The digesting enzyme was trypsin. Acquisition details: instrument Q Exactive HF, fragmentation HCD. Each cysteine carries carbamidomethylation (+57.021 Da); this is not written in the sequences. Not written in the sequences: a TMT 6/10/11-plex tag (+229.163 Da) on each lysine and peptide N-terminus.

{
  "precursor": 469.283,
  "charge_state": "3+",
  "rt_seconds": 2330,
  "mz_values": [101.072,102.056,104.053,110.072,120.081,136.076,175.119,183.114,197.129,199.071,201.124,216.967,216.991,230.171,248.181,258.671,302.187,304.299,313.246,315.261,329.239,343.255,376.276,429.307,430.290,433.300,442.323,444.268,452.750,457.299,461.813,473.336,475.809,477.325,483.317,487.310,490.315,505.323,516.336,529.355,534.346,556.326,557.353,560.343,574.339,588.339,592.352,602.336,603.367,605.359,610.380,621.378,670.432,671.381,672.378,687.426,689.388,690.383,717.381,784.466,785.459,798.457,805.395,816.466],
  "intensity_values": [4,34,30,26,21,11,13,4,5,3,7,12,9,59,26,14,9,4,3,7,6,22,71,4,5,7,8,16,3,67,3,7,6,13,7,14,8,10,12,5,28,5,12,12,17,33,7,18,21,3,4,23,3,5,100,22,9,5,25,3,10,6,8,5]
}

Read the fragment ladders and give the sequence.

The precursor appears at m/z 469.283 with charge 3+; its neutral mass is 1404.827 Da.

y ladder, read from the C-terminal end, beginning with water plus a proton (19.018):
y1 376.276: +357.258 = K(+229.16)
y2 477.325: +101.049 = T
y3 534.346: +57.021 = G
y4 621.378: +87.032 = S
Remainder from the last y ion to MH+: 784.46 = residues not identified by this step

b ions in order from the N-terminus, measured from a proton (1.007):
b1 329.239: +328.232 = V with the terminal +229.16
b2 444.268: +115.029 = D
b3 557.353: +113.085 = L/I
b4 672.378: +115.025 = D
b5 785.459: +113.081 = L/I

The peptide in the match is VDIDISGTK, at 1404.823 Da by calculation. Note that the steps do not separate L from I.

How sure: 99%
Fragment ions:
m/z 230.171: tag ion
m/z 258.671: y3-H2O^2
m/z 302.187: y4-H2O^2
m/z 329.239: b1
m/z 376.276: y1
m/z 444.268: b2
m/z 477.325: y2
m/z 516.336: y3-H2O
m/z 529.355: a3
m/z 534.346: y3
m/z 557.353: b3
m/z 603.367: y4-H2O
m/z 621.378: y4
m/z 672.378: b4
m/z 785.459: b5